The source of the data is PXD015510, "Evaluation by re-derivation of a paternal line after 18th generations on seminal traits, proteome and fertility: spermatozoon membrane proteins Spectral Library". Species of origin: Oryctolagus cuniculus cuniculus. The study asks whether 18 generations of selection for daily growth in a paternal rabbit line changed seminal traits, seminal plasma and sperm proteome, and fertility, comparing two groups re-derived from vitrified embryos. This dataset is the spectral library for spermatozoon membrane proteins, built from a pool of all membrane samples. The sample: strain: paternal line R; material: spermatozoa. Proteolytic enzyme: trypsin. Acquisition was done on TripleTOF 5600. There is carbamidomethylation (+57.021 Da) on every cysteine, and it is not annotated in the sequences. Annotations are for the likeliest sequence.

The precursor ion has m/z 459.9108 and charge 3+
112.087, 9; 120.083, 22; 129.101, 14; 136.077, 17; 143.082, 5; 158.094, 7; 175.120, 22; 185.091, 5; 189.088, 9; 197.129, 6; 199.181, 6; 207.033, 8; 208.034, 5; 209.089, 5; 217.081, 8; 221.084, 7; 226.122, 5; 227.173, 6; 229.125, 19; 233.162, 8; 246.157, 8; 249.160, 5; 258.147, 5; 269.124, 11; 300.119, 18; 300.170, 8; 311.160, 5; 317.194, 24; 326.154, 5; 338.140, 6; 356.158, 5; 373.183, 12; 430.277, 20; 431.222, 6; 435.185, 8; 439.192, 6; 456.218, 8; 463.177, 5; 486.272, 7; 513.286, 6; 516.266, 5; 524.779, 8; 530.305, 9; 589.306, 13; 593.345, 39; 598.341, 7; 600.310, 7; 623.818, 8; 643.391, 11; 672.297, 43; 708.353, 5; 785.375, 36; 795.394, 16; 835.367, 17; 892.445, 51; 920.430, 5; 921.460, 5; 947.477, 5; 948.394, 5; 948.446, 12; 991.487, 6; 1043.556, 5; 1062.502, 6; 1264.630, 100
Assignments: y1 175.12, y2 246.16, y3 317.19, y4 430.28, y5 593.35, y6 708.35, y7 795.39, y8 892.45, y9²⁺ 524.78, y10²⁺ 589.31, y11 1264.63, b4 486.27, b7 785.38, b8 948.45, y1-NH3 158.09, y2-NH3 229.13, y3-NH3 300.17, y9-NH3²⁺ 516.27, y11-H2O²⁺ 623.82, internal AA 143.08, internal PS 185.09, internal SE-CO 189.09, internal SE 217.08, internal PSD 300.12, internal SER 373.18, internal RPSD 456.22, Imm-R-NH3 112.09, Imm-Y 136.08
Candidate: ISERPSDYLAAR (confidence 99%)
Mods: none
Intensity explained: 63%
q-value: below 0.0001
Source protein: Cylicin N-terminal domain-containing protein (CYLC2, G1SWL8)
Position in protein: 83-94
Residues whose order the peaks leave open: none